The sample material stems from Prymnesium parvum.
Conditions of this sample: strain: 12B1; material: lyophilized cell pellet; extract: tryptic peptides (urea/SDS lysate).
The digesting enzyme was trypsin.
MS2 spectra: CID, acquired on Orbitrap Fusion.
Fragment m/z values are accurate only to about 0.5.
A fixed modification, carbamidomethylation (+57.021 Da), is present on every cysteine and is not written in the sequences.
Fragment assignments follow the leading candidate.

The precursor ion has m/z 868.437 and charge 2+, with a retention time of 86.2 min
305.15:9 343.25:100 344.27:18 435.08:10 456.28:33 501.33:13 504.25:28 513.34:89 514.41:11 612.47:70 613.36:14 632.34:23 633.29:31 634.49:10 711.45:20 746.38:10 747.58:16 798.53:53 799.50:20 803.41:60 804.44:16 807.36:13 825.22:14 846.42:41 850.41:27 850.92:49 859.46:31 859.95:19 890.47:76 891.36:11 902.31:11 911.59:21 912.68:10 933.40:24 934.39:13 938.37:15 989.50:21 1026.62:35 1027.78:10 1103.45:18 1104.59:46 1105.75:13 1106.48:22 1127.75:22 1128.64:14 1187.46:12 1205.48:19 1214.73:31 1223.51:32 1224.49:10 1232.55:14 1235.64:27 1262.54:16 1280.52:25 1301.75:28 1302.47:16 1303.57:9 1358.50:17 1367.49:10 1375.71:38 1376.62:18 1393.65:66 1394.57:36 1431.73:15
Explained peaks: 343.25 y(3) +PVK, 456.28 y(4) +L, 513.34 y(5) +G, 612.47 y(6) +V, 711.45 y(7) +V, 798.53 y(8) +S, 911.59 y(9) +L, 1026.62 y(10) +D, 1127.75 y(11) +T, 1214.73 y(12) +S, 1301.75 y(13) +S, 803.41 y(16)²⁺ +SSE, 435.08 b(4), 825.22 b(8), 938.37 b(9) +L, 1223.51 b(12) +SVV, 1280.52 b(13) +G, 1393.65 b(14) +L, 504.25 b(5)-H2O, 807.36 b(8)-H2O, 1106.48 b(11)-H2O, 1205.48 b(12)-H2O, 1262.54 b(13)-H2O, 1375.71 b(14)-H2O, 859.46 prec-H2O²⁺, 514.41 y(5) 13C, 613.36 y(6) 13C, 799.50 y(8) 13C, 912.68 y(9) 13C, 1027.78 y(10) 13C, 1128.64 y(11) 13C, 1224.49 b(12) 13C, 1376.62 b(14)-H2O 13C, 1394.57 b(14) 13C
Shortlist:
  MSSESSTDLSVVGLPVK - 99%
Formula: C73H126N18O28S
Calculated mass: 1734.8710 Da
Source protein: Diaminopimelate decarboxylase (AB1Y20_009082, A0AB34K3T7)
Position in protein: 272-288
Taxon: Prymnesium parvum
Observed mass: 1734.859 Da